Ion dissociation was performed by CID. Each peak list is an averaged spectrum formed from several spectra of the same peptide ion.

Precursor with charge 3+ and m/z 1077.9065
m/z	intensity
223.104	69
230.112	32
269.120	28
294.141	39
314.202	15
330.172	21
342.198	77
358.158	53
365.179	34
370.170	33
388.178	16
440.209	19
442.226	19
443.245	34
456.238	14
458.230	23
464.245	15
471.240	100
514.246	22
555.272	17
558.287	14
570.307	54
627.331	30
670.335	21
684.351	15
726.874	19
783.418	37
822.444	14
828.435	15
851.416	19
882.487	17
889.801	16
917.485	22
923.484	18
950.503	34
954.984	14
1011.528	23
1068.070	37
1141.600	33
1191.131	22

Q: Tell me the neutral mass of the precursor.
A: 3230.698 Da, where the mass equals 3 times (m/z − 1.00728).

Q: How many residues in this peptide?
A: Number of residues: 32.

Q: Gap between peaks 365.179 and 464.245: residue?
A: The separation is 99.066, consistent with valine (V) at residue mass 99.068.

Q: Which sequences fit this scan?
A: LDIEVGGVVPLHTHPAGSELLFVTQGTVAAGF (high)

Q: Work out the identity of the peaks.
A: 223.104 -> y2, 294.141 -> y3, 365.179 -> y4, 464.245 -> y5, 851.416 -> y9, 342.198 -> b3, 471.240 -> b4, 570.307 -> b5, 627.331 -> b6, 684.351 -> b7, 783.418 -> b8, 882.487 -> b9, 954.984 -> b19(2+), 1011.528 -> b20(2+), 1068.070 -> b21(2+), 1141.600 -> b22(2+), 1191.131 -> b23(2+), 314.202 -> a3, 443.245 -> a4, 230.112 -> int. TQ, 358.158 -> int. DIE, 388.178 -> int. TQGT, 555.272 -> int. PAGSEL

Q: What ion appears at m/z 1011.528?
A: Peak at m/z 1011.528, assigned b20(2+): the first 20 residues (LDIEVGGVVPLHTHPAGSEL), charge 2+.

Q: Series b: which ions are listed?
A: b3, b4, b5, b6, b7, b8, b9, b19, b20, b21, b22 and b23.

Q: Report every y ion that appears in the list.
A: y2, y3, y4, y5 and y9.